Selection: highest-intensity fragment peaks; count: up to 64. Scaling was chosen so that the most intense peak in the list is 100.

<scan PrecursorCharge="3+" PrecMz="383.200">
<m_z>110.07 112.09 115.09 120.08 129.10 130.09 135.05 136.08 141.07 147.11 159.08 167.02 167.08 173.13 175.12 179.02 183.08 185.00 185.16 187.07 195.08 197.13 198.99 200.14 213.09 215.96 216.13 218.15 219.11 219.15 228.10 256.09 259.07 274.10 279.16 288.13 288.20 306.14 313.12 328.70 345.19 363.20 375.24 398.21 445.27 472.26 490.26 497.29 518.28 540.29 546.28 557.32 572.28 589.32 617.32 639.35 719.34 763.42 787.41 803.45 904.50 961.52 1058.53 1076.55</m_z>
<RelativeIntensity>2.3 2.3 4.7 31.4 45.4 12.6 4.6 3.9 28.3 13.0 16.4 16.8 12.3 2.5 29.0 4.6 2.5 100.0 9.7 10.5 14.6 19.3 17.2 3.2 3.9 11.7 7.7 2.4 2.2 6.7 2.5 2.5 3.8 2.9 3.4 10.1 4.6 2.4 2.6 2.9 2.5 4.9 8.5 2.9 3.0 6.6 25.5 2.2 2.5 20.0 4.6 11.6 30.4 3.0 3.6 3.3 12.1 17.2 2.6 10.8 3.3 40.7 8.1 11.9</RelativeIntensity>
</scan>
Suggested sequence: ADGTFVPRER (prob. 99%)
PTMs: none; Elemental formula: C49H78N16O16; Monoisotopic mass: 1146.5782 Da; Matched intensity: 32%; Bonds covered: 7 of 9; Source protein: RRM domain-containing protein (LOC100841222, I1HLM8); Protein positions: 108-117; Protein's organism: Brachypodium distachyon; Observed mass: 1146.578 Da; Residues whose order the peaks leave open: P7-E9
Matched peaks: immonium R-NH3 (112.09); immonium F (120.08); a2 (159.08); y1 (175.12); b2 (187.07); internal-DGT-H2O (256.09); internal-DGT (274.10); y4 2+ (279.16); internal-GTF-H2O (288.13); internal-GTF (306.14); y5 2+ (328.70); y8-H2O 2+ (472.26); y4-NH3 (540.29); y4 (557.32); y5-NH3 (639.35); y6 (803.45); y7 (904.50); y8 (961.52); y9-H2O (1058.53); y9 (1076.55)

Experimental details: Sample species: Brachypodium distachyon. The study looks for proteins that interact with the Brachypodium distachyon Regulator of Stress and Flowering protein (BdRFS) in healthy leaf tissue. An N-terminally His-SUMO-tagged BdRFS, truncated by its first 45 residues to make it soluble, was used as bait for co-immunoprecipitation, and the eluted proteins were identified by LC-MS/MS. The sample: material: leaf; health: healthy; extract: co-immunoprecipitation eluate, in-gel trypsin digest. The digestion used trypsin. Run on Q Exactive HF. Multiply charged fragments may be listed at their singly charged m/z, since the data were charge-deconvoluted.